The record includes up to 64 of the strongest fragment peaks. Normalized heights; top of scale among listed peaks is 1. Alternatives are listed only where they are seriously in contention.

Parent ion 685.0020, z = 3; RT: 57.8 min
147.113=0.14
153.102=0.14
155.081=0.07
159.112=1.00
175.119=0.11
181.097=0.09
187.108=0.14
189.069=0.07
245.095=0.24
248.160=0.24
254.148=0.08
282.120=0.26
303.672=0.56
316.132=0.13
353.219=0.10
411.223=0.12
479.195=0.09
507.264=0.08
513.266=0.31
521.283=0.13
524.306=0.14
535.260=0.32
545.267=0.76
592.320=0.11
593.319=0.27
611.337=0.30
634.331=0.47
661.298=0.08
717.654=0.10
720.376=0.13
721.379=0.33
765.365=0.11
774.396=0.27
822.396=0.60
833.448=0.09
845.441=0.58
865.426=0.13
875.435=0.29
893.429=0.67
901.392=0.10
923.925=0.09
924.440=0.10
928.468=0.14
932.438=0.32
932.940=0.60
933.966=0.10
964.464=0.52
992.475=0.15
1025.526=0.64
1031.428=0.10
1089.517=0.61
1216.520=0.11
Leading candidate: SGHPGVVMGAAPM[+15.9949]AYSLYTK
Est. probability: 99%
Chemical formula: C91H141N23O27S2
Theoretical neutral mass: 2051.9809 Da
Precursor error: +1.6 ppm
Share of listed intensity explained: 62%
Backbone bonds with an ion: 15 of 19
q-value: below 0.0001
From protein: Transketolase (tkt, A0AAX1K0X2)
Residues: 22-41
Organism: Streptococcus mutans
Precursor neutral mass: 2051.984 Da
Peak labels: 147.113 (y(1)); 155.081 (internal PG); 189.069 (internal MG); 245.095 (internal PM[+15.9949]); 248.160 (y(2)); 254.148 (y(4)-NH3++); 282.120 (b(3)); 316.132 (internal APM[+15.9949]); 353.219 (internal PGVV); 411.223 (y(3)); 479.195 (internal PM[+15.9949]AY); 507.264 (a(6)); 513.266 (y(9)-CH4SO++); 524.306 (y(4)); 535.260 (b(6)); 545.267 (y(9)++); 593.319 (y(5)-H2O); 611.337 (y(5)); 634.331 (b(7)); 765.365 (b(8)); 774.396 (y(6)); 822.396 (b(9)); 845.441 (y(7)); 893.429 (b(10)); 964.464 (b(11)); 992.475 (y(8)); 1025.526 (y(9)-CH4SO); 1089.517 (y(9))

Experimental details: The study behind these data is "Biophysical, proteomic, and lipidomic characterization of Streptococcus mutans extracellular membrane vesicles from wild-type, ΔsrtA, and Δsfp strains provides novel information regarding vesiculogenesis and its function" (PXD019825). The origin of the sample is Streptococcus mutans serotype C. Conditions of this sample: material: cytoplasmic membrane; medium: Terleckyj defined medium; genotype: wild type. Digestion protease: trypsin. The measurements were made on Q Exactive HF.